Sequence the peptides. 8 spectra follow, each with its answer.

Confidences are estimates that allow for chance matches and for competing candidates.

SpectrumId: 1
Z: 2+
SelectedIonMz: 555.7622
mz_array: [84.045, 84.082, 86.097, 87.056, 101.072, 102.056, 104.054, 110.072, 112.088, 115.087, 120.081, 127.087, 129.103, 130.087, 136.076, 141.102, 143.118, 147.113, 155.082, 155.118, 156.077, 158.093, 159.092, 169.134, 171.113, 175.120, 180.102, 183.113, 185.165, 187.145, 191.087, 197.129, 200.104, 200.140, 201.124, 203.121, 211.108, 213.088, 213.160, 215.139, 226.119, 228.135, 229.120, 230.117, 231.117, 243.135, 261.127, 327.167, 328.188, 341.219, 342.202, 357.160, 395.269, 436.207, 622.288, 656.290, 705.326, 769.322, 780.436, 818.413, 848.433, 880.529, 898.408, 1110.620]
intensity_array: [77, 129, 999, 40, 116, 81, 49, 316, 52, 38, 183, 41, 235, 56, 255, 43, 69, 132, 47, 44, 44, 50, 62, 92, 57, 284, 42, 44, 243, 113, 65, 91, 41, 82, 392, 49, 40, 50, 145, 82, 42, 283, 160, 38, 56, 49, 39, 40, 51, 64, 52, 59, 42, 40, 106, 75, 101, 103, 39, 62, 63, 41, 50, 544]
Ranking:
1. DIIM(ox)ASDMAK 0.90
PTMs: oxidation on M4 | Elemental formula: C45H79N11O17S2 | Species: Streptomyces rimosus
Assignments: 86.097 (Imm-L/I) | 201.124 (a2) | 129.103 (y1-H2O) | 229.120 (b2) | 147.113 (y1) | 84.082 (Imm-K-NH3) | 622.288 (y6) | 769.322 (y7) | 705.326 (y7-CH4SO) | 200.140 (y2-H2O) | 818.413 (y8-CH4SO) | 130.087 (y1-NH3) | 342.202 (b3) | 104.054 (Imm-M) | 211.108 (b2-H2O)

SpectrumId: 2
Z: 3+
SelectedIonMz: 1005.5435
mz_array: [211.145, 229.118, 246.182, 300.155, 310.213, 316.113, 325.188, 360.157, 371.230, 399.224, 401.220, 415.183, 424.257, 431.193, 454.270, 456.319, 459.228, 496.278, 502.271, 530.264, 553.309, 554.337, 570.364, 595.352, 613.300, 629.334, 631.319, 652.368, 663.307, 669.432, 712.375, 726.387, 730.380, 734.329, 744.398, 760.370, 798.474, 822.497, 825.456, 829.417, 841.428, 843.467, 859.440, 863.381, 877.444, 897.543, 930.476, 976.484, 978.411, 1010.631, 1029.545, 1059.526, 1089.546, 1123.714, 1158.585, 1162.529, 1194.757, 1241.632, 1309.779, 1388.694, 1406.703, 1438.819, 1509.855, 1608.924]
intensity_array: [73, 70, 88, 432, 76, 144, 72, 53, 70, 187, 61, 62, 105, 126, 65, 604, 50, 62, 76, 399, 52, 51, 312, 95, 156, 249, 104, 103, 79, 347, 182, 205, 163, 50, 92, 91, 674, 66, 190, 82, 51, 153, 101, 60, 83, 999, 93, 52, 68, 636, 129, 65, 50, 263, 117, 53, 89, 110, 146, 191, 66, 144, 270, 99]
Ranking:
1. VAEVMVTLWETFVAEDALLVEVNPLVK 0.99
PTMs: none | Elemental formula: C140H224N30O41S | Species: Streptomyces rimosus
Assignments: 897.543 (y8) | 798.474 (y7) | 1010.631 (y9) | 456.319 (y4) | 300.155 (b3) | 530.264 (b5) | 669.432 (y6) | 570.364 (y5) | 1509.855 (y14) | 1123.714 (y10) | 629.334 (b6) | 1388.694 (b12-H2O) | 825.456 (b8-H2O) | 399.224 (b4) | 712.375 (b7-H2O) | 730.380 (b7) | 843.467 (b8) | 1309.779 (y12) | 1438.819 (y13) | 316.113 (int(AED)) | 1029.545 (b9) | 431.193 (int(AEVM)) | 1158.585 (b10) | 1241.632 (b11-H2O) | 424.257 (int(VNPL)) | 1608.924 (y15) | 1194.757 (y11) | 246.182 (y2) | 502.271 (a5) | 310.213 (int(PLV)) | 211.145 (int(PL)) | 325.188 (int(NPL)) | 229.118 (int(EV)) | 371.230 (a4) | 1406.703 (b12) | 415.183 (int(VAED)) | 401.220 (int(TLW)) | 360.157 (int(EVM)) | 459.228 (int(EVMV))

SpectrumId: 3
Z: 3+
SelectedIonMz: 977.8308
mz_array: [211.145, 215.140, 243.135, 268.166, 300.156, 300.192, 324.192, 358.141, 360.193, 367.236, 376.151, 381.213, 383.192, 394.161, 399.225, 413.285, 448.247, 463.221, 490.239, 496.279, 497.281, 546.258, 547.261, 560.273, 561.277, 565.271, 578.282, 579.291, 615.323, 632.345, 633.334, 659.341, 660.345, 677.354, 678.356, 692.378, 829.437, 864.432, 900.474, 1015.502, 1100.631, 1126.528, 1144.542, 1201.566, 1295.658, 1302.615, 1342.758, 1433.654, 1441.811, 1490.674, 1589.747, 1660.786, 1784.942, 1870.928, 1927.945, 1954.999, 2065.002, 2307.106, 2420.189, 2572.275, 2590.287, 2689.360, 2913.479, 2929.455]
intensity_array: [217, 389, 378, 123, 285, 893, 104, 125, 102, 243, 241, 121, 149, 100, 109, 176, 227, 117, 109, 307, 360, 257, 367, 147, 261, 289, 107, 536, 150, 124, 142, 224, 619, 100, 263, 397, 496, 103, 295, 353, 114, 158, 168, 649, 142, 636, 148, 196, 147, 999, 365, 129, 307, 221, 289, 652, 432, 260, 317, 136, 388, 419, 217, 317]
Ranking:
1. ELVGLLNQHGPLAVGMTGEDAHLMTATR 0.99
PTMs: none | Elemental formula: C125H207N37O40S2 | Species: Streptomyces rimosus
Assignments: 1490.674 (y14) | 1201.566 (y11) | 1302.615 (y12) | 579.291 (y5) | 829.437 (y7) | 2065.002 (y20) | 2689.360 (y26) | 692.378 (y6) | 215.140 (a2) | 2590.287 (y25) | 243.135 (b2) | 1589.747 (y15) | 1015.502 (y9) | 2420.189 (y23) | 900.474 (y8) | 1927.945 (y19) | 561.277 (y5-H2O) | 2307.106 (y22) | 1870.928 (y18) | 211.145 (int(PL)) | 1433.654 (y13) | 1144.542 (y10) | 1126.528 (y10-H2O) | 1342.758 (b13) | 1441.811 (b14) | 1295.658 (y25 2+) | 2572.275 (y25-H2O) | 1660.786 (y16) | 268.166 (int(GPL)) | 381.213 (b4-H2O) | 399.225 (b4) | 324.192 (b3-H2O)

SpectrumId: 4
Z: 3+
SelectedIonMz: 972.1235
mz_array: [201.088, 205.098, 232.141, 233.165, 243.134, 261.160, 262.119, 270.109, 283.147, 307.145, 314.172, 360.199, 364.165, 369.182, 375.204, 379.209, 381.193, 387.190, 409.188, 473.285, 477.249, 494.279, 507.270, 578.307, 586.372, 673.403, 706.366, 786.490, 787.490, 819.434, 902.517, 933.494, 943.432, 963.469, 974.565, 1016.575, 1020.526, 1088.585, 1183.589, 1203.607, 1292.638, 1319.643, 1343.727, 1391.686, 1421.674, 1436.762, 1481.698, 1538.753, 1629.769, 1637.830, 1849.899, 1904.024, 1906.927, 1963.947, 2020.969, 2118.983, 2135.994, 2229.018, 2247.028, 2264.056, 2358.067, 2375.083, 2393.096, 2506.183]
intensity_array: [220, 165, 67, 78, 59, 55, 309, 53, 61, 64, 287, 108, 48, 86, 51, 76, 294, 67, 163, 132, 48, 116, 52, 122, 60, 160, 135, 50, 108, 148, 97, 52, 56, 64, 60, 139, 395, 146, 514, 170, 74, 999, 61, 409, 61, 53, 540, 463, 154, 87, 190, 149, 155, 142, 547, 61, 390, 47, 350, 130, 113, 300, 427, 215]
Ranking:
1. GFGFIEQDGGGPDVFAHYSNIQAQGFR 0.98
PTMs: none | Elemental formula: C132H184N36O40 | Species: Streptomyces rimosus
Assignments: 2020.969 (y19) | 1183.589 (y10) | 1538.753 (y13) | 2393.096 (y22) | 1391.686 (y12) | 1020.526 (y9) | 2135.994 (y20) | 2247.028 (y21-NH3) | 262.119 (b3) | 2375.083 (y22-H2O) | 381.193 (a4) | 2506.183 (y23) | 1849.899 (y16) | 205.098 (b2) | 409.188 (b4) | 1906.927 (y17) | 1963.947 (y18) | 706.366 (y6) | 2264.056 (y21) | 578.307 (y5) | 1637.830 (y14) | 233.165 (int(FI-CO)) | 379.209 (y3) | 2118.983 (y20-NH3) | 243.134 (int(IE)) | 261.160 (int(FI)) | 270.109 (int(GPD)) | 933.494 (y8) | 507.270 (y4)

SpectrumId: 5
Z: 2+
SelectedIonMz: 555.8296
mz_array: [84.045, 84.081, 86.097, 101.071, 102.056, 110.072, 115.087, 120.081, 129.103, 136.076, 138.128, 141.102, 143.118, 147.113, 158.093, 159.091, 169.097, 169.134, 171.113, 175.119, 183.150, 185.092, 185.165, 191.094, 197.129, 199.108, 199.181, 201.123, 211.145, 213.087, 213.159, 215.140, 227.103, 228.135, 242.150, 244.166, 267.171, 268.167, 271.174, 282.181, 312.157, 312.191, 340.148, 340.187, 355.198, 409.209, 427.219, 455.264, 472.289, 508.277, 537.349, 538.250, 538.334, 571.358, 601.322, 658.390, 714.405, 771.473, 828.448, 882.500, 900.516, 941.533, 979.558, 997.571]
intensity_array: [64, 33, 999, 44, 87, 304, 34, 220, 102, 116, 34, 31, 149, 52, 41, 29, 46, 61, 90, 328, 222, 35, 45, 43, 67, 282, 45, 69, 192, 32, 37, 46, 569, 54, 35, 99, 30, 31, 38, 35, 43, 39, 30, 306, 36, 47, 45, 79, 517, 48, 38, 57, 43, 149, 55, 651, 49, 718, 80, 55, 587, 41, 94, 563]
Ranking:
1. LPELSVPSLR 0.99
PTMs: none | Elemental formula: C50H87N13O15 | Species: Streptomyces rimosus
Assignments: 86.097 (Imm-L/I) | 771.473 (y7) | 658.390 (y6) | 900.516 (y8) | 227.103 (int(PE)) | 997.571 (y9) | 472.289 (y4) | 175.119 (y1) | 340.187 (b3) | 199.108 (int(PE-CO)) | 183.150 (a2) | 211.145 (b2) | 571.358 (y5) | 979.558 (y9-H2O) | 102.056 (Imm-E) | 455.264 (y4-NH3) | 201.123 (int(LS)) | 197.129 (int(VP)) | 84.045 (Imm-E-H2O) | 169.134 (int(VP-CO)) | 882.500 (y8-H2O) | 427.219 (int(PELS)) | 158.093 (y1-NH3) | 312.191 (a3) | 271.174 (y2-NH3) | 185.092 (int(PS))

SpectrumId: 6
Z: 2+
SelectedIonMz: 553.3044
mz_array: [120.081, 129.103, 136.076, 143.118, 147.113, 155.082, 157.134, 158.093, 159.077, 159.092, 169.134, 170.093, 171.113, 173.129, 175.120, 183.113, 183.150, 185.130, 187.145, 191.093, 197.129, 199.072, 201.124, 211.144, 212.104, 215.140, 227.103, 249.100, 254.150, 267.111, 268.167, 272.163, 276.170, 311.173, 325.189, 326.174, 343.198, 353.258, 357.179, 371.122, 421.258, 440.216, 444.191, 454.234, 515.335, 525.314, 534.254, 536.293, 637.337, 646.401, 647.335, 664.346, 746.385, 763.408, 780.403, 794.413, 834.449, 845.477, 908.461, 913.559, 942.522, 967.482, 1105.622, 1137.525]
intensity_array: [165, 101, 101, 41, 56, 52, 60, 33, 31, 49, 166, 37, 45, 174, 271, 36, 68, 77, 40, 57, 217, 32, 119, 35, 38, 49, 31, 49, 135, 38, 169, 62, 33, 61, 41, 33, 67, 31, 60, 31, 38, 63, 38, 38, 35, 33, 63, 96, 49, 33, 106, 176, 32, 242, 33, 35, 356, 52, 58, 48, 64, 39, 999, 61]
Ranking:
1. ASIAVQDVFR 0.99
PTMs: none | Elemental formula: C49H80N14O15 | Species: Streptomyces rimosus
Assignments: 834.449 (y7) | 175.120 (y1) | 763.408 (y6) | 664.346 (y5) | 120.081 (Imm-F) | 254.150 (b3-H2O) | 536.293 (y4) | 343.198 (b4) | 272.163 (b3) | 325.189 (b4-H2O) | 421.258 (y3) | 158.093 (y1-NH3) | 746.385 (y6-NH3) | 159.077 (b2)

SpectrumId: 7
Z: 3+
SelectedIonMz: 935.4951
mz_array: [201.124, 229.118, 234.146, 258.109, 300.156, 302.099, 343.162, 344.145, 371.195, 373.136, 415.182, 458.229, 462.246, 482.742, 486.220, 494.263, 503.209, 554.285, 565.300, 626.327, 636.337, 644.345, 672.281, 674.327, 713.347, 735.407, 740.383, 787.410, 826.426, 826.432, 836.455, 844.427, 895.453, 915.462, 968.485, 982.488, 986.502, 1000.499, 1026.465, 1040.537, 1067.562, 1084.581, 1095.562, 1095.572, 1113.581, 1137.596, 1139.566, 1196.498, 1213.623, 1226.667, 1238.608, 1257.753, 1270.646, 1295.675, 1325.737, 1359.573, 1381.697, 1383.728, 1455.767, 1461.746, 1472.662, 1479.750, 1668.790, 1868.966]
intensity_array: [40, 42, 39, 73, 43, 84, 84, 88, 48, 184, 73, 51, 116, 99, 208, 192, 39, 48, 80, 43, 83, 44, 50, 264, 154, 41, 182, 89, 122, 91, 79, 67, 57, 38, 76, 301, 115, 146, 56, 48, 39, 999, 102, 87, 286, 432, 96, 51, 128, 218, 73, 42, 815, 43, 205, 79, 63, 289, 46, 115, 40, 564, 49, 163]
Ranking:
1. KDDGSPLISSIIVPSGTPGFTVAAPYSK 0.99
PTMs: none | Elemental formula: C127H202N30O41 | Species: Streptomyces rimosus
Assignments: 1479.750 (y15) | 1137.596 (y11) | 982.488 (b10-H2O) | 1113.581 (b11) | 1226.667 (b12) | 1325.737 (b13) | 494.263 (y4) | 740.383 (y15 2+) | 713.347 (b7) | 1000.499 (b10) | 1461.746 (y15-H2O) | 826.432 (b8) | 1095.572 (b11-H2O) | 343.162 (int(PSGT)) | 636.337 (y6) | 565.300 (y5) | 836.455 (y8) | 895.453 (b9-H2O) | 1040.537 (y10) | 1295.675 (y13) | 735.407 (y7) | 234.146 (y2) | 503.209 (b5)

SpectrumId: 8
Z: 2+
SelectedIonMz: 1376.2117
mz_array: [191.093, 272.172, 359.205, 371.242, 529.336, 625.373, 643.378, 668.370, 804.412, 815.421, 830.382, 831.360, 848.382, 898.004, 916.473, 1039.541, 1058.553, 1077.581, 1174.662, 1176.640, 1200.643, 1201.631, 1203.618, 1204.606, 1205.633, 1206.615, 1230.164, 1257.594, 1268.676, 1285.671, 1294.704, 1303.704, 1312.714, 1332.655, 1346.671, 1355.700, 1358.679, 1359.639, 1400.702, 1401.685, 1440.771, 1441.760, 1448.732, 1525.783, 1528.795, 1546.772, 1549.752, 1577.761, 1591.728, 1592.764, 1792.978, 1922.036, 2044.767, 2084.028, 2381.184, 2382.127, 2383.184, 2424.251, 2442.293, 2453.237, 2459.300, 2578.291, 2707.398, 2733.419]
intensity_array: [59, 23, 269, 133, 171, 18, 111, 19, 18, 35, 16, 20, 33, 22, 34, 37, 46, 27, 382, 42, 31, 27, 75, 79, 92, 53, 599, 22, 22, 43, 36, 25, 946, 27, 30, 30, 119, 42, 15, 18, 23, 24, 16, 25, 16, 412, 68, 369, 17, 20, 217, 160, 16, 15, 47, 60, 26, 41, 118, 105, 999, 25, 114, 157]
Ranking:
1. YEPPITEEPVRHEPPVAAAPAEPVR 0.90
PTMs: none | Elemental formula: C124H191N33O38 | Species: Streptomyces rimosus
Assignments: 2459.300 (y23) | 1230.164 (y23 2+) | 1174.662 (y12) | 1577.761 (b13) | 1792.978 (y17) | 1922.036 (y18) | 371.242 (y3) | 2442.293 (y23-NH3) | 2381.184 (b22) | 1285.671 (y13-H2O) | 1303.704 (y13) | 1440.771 (y14) | 668.370 (y6) | 830.382 (b7) | 1448.732 (b12) | 2084.028 (b19)

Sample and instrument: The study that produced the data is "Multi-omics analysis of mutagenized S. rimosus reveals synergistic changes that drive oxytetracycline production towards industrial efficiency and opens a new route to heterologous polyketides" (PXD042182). The sample was taken from Streptomyces rimosus subsp. rimosus. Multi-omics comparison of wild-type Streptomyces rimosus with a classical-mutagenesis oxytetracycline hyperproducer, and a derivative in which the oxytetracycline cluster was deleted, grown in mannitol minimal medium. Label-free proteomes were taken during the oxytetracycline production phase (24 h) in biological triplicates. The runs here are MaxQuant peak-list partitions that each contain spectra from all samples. The digestion used trypsin. Instrument: Q Exactive HF. The software merged each recognised isotope cluster into one peak at charge 1.